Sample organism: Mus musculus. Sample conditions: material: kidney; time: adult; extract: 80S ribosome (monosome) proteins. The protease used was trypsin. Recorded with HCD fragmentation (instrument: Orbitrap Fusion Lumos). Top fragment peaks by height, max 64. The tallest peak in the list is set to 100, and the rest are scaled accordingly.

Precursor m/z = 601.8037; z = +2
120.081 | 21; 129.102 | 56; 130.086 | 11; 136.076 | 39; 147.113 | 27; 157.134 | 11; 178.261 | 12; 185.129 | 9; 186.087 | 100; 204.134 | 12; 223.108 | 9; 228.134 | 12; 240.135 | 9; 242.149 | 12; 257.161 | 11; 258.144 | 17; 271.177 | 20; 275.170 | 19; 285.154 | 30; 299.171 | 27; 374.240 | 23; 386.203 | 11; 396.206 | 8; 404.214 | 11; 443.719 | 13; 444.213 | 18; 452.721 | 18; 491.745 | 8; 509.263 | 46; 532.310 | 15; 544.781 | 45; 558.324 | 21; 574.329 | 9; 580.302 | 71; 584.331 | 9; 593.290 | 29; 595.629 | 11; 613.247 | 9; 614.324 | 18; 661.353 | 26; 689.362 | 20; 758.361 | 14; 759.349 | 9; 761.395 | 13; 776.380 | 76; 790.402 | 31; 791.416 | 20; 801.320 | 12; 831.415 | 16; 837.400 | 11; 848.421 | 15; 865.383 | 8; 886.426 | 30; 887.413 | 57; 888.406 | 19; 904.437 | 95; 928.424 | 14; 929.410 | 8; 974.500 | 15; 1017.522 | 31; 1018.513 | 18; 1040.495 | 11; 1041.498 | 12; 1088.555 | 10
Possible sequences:
1. [Carbamyl]-AALQDEKEQK: 90%
Chemical formula: C49H83N15O20; Bond coverage: 9 of 9; Protein match: Cytochrome P450 4B1 (Cyp4b1, Q64462); Residues: 266-275; Protein's organism: Mus musculus; Observed mass: 1201.593 Da; Residues whose order the peaks leave open: none
Explained peaks:
m/z 129.102: y1-18
m/z 130.086: y1-17
m/z 147.113: y1
m/z 157.134: internal-AL-28
m/z 185.129: internal-AL
m/z 186.087: b2
m/z 242.149: internal-LQ
m/z 257.161: y2-18
m/z 258.144: y2-17
m/z 271.177: a3
m/z 275.170: y2
m/z 299.171: b3
m/z 386.203: y3-18
m/z 404.214: y3
m/z 443.719: y7-18^2
m/z 444.213: y7-17^2
m/z 452.721: y7^2
m/z 509.263: y8^2
m/z 532.310: y4
m/z 544.781: y9^2
m/z 593.290: parent-17^2
m/z 661.353: y5
m/z 758.361: y6-18
m/z 759.349: y6-17
m/z 776.380: y6
m/z 886.426: y7-18
m/z 887.413: y7-17
m/z 904.437: y7
m/z 1017.522: y8
m/z 1088.555: y9